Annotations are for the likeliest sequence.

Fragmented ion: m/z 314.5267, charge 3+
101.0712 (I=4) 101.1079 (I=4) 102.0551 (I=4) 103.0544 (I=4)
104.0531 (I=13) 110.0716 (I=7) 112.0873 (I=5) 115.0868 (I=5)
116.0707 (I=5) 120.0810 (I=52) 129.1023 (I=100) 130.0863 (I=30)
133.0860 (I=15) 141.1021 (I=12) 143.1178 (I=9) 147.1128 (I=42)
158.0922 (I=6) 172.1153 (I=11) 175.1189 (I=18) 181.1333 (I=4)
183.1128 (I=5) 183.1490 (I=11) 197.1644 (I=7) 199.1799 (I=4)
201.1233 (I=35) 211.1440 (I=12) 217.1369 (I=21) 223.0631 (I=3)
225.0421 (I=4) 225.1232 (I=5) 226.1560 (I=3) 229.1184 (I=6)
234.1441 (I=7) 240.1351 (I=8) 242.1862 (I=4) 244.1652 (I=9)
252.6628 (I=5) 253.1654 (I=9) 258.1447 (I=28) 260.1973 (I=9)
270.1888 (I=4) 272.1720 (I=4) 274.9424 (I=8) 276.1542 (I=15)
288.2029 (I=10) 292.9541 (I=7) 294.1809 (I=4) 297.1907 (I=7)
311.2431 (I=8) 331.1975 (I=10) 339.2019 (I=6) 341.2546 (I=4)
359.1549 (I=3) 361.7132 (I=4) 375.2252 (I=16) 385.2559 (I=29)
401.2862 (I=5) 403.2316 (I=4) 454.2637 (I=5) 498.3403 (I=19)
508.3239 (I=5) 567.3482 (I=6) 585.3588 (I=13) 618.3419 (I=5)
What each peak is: [(129.1023, "y1-H2O"), (147.1128, "y1"), (201.1233, "a2"), (130.0863, "y1-NH3"), (258.1447, "y2-H2O"), (375.2252, "y3"), (276.1542, "y2"), (585.3588, "y5"), (339.2019, "b3-H2O"), (567.3482, "b5"), (229.1184, "b2"), (454.2637, "b4"), (102.0551, "E immonium"), (101.1079, "K immonium")]
Call: DLKPLVEK
Match probability: 0.99
Lower-ranked matches: -
Chemical formula: C43H76N10O13
Mass error: -1.1 ppm
Cleavages seen: 6 of 7
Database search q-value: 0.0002
From protein: Plant heme peroxidase family profile domain-containing protein (D9Q98_007568, A0A9D4YW02)
Protein positions: 150-157
Neutral mass: 940.558 Da

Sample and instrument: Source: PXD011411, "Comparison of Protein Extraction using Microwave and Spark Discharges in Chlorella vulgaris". organism=Chlorella vulgaris. The sample: material: whole cells; treatment: spark discharge; extract: pellet; time: directly processed. The protein sample was treated with trypsin for digestion. Instrument used: Q Exactive. Fragmentation used: HCD.